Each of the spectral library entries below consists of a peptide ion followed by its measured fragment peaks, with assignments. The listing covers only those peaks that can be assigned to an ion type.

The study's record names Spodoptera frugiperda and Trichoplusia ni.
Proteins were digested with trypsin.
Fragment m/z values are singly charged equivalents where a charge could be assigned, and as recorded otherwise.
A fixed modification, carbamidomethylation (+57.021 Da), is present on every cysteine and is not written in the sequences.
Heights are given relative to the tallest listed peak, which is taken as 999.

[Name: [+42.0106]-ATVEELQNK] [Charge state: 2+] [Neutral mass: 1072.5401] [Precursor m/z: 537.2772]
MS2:
129.103=54 = y1-H2O
130.087=10 = y1-NH3
147.113=29 = y1
173.129=223 = int. TV-CO
183.113=11 = int. TV-H2O
187.108=12 = a2
197.092=112 = b2-H2O
201.124=101 = int. TV
215.103=194 = b2
229.119=42 = int. VE
241.082=11 = int. EE-H2O
242.150=38 = int. LQ
243.109=14 = int. QN
243.145=13 = y2-H2O
244.130=28 = y2-NH3
259.093=56 = int. EE
261.156=182 = y2
286.176=46 = a3
296.161=225 = b3-H2O
314.171=117 = b3
330.166=24 = int. TVE
356.194=10 = int. LQN
358.161=26 = int. VEE
371.202=70 = y3-H2O
372.186=118 = y3-NH3
389.214=99 = y3
425.203=30 = b4-H2O
443.213=62 = b4
459.209=19 = int. TVEE
485.276=12 = y4-NH3
500.235=19 = int. EELQ
502.299=170 = y4
554.244=40 = b5-H2O
572.257=29 = b5
613.332=36 = y5-H2O
614.317=19 = y5-NH3
631.342=277 = y5
742.374=137 = y6-H2O
743.365=98 = y6-NH3
760.384=999 = y6
842.427=17 = y7-NH3
859.453=220 = y7
960.498=48 = y8
Estimated probability: 0.99

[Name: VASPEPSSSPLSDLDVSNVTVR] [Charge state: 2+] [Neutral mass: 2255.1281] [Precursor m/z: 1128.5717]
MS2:
157.097=30 = int. SP-CO
167.082=26 = int. SP-H2O
171.113=33 = b2
175.118=32 = y1
185.092=60 = int. SP
199.108=63 = int. PE-CO
227.103=143 = int. PE
254.115=25 = int. PSS-H2O
258.144=32 = b3
272.123=23 = int. PSS
274.186=20 = y2
296.123=17 = int. SPE-H2O
314.136=101 = int. SPE
359.157=34 = int. PSSS
375.236=61 = y3
411.187=20 = int. SPEP
466.232=20 = b5-H2O
484.244=26 = b5
588.352=23 = y5
675.382=138 = y6
737.348=18 = b8-H2O
774.445=243 = y7
889.475=84 = y8
991.508=31 = y19-NH3²⁺
1002.550=145 = y9
1117.589=126 = y10
1204.619=274 = y11
1317.687=36 = y12
1414.755=877 = y13
1501.787=277 = y14
1675.855=121 = y16
1754.893=79 = y17-H2O
1772.908=999 = y17
1998.999=235 = y19
2086.033=58 = y20
Estimated probability: 0.99

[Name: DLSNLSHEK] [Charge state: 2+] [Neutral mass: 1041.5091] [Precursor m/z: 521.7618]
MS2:
129.102=22 = y1-H2O
201.124=771 = a2
229.118=178 = b2
276.154=32 = y2
298.142=21 = b3-H2O
413.214=82 = y3
464.253=29 = y8²⁺
500.247=184 = y4
512.761=24 = precursor-H2O²⁺
613.330=94 = y5
710.354=19 = y6-NH3
727.380=146 = y6
797.383=28 = y7-NH3
814.406=999 = y7
Estimated probability: 0.99